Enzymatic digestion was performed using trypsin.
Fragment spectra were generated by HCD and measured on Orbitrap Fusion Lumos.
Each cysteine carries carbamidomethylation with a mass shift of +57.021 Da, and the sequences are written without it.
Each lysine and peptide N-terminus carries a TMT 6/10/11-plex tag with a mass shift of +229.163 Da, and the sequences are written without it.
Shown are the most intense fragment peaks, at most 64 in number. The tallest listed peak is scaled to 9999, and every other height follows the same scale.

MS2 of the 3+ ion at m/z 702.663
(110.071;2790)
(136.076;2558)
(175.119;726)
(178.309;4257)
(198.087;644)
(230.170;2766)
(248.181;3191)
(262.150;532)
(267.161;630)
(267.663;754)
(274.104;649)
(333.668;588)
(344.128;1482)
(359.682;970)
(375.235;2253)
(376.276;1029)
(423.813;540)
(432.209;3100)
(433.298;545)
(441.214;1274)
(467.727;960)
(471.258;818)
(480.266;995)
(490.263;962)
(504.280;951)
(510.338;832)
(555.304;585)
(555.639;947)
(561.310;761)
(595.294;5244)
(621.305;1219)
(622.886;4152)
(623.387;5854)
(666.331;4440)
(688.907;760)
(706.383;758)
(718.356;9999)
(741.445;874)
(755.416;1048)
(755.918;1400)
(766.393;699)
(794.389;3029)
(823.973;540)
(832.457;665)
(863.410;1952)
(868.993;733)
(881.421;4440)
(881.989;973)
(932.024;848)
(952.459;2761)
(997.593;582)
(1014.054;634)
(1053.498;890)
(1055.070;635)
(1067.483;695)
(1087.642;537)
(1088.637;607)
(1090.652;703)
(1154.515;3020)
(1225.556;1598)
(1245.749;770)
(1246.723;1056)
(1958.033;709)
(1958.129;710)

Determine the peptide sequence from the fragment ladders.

With m/z 702.663 and charge 3+, the precursor has a neutral mass of 2104.967 Da.

Start at 19.018 (water plus a proton) and follow the y series from the C-terminus:
y1 175.119: +156.101 = R
y2 262.150: +87.031 = S
y3 375.235: +113.085 = L/I
y4 490.263: +115.028 = D
y5 621.305: +131.042 = M
y6 718.356: +97.051 = P
y? 1067.483: +349.127 = a gap that could be W + Y
How far from the last y ion to MH+? 1038.49 = an unassigned stretch

Series: b; read from: N-terminus; start: a proton (1.007):
b2 480.266: +479.259 = a gap that could be S + Y, after taking off the terminal +229.16
b3 595.294: +115.028 = maybe D
b4 666.331: +71.037 = A
b5 794.389: +128.058 = Q
b6 881.421: +87.032 = S
b7 952.459: +71.038 = A
b9 1154.515: +202.056 = a gap that could be D + S
b10 1225.556: +71.041 = A

Between the cleavages of b 952.459 and y 1067.483, by the precursor mass: 87.04 = S
Between the cleavages of b 1154.515 and y 1067.483, by the precursor mass: 115.02 = D
Between the cleavages of b 1225.556 and y 718.356, by the precursor mass: 163.07 = Y

From these steps alone: [gap 479.259][gap 115.028]AQSASDAYPMDLSR. L = Leu or Ile.

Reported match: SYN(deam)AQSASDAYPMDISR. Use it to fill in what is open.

479.259: (tmt)-SY, 479.258 by calculation
115.028: N(deam), 115.027 by calculation
Its calculated mass is 2104.957 Da, and the precursor gives 2104.967.

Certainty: almost certain, 99%
What each peak is: 136.076 -> immonium Y; 175.119 -> y1; 230.170 -> tag ion; 262.150 -> y2; 274.104 -> int. ASD; 344.128 -> int. PMD; 359.682 -> y6^2+; 375.235 -> y3; 432.209 -> y7-18^2+; 441.214 -> y7^2+; 467.727 -> y8-18^2+; 480.266 -> b2; 490.263 -> y4; 595.294 -> b3; 621.305 -> y5; 666.331 -> b4; 718.356 -> y6; 766.393 -> a5; 794.389 -> b5; 863.410 -> b6-18; 881.421 -> b6; 952.459 -> b7; 1067.483 -> y9; 1154.515 -> b9; 1225.556 -> b10